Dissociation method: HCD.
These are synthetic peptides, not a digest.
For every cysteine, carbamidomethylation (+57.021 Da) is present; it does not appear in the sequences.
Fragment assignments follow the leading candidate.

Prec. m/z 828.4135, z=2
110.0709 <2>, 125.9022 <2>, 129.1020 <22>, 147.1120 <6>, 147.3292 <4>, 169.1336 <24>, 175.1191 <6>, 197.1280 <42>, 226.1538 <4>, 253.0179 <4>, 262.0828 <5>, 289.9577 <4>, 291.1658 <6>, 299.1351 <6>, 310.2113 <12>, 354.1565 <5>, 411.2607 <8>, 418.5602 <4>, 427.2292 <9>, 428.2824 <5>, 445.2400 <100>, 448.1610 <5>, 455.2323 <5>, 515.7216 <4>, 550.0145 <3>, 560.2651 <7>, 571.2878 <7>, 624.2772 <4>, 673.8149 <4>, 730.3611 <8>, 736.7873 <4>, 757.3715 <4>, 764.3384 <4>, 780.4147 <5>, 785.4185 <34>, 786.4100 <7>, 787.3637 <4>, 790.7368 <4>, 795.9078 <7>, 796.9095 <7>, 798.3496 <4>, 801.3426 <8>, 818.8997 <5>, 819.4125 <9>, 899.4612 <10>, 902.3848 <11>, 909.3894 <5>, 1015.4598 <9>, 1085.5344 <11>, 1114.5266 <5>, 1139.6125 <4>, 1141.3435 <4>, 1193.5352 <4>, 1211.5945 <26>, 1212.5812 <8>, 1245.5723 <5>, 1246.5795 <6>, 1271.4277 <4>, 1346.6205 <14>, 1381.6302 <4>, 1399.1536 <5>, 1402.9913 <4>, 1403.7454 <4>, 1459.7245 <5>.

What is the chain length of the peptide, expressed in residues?
Number of residues: 15.

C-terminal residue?
It is lysine (K).

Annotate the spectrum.
- 147.1120: y1
- 291.1658: y3
- 445.2400: y5
- 560.2651: y6
- 785.4185: y8
- 899.4612: y9
- 1085.5344: y10
- 1245.5723: y11
- 1346.6205: y12
- 673.8149: y12^2
- 1459.7245: y13
- 730.3611: y13^2
- 197.1280: b2
- 310.2113: b3
- 411.2607: b4
- 571.2878: b5
- 757.3715: b6
- 1211.5945: b10
- 129.1020: y1-H2O
- 427.2292: y5-H2O
- 169.1336: a2
- 819.4125: p-H2O^2
- 226.1538: internal PK
- 299.1351: internal PGGS
- 1246.5795: y11+i

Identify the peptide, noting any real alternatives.
PVITCWNPKDPGGSK [0.99]

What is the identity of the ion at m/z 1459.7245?
Ion y13 is the peak at m/z 1459.7245: the last 13 residues (ITCWNPKDPGGSK), charge 1+.